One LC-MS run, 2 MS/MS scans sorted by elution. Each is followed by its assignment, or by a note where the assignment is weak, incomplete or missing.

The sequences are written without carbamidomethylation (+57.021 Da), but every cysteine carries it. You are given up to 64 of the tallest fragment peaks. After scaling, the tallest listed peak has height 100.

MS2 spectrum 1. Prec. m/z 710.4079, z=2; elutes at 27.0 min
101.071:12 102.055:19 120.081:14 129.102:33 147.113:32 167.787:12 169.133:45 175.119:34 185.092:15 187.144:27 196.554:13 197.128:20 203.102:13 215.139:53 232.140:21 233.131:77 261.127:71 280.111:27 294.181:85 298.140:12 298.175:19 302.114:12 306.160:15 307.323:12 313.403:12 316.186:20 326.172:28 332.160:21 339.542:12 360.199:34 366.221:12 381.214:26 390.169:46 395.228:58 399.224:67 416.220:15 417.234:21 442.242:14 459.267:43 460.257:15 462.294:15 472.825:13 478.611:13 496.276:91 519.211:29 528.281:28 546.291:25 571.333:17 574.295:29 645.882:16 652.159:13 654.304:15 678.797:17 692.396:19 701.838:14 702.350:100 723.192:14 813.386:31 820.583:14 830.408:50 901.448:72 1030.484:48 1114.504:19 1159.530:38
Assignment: unidentified

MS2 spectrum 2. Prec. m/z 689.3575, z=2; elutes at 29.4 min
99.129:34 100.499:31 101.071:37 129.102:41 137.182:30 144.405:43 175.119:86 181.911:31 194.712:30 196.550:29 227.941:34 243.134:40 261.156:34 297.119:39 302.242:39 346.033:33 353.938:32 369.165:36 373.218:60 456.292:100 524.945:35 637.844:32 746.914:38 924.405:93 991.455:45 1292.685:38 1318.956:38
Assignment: no peptide assigned

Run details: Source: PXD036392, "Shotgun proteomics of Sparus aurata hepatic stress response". Species sampled: Sparus aurata. Sample conditions: material: liver; trial: net handling; time: 45 days. Protease: trypsin. Spectrometer: Q Exactive.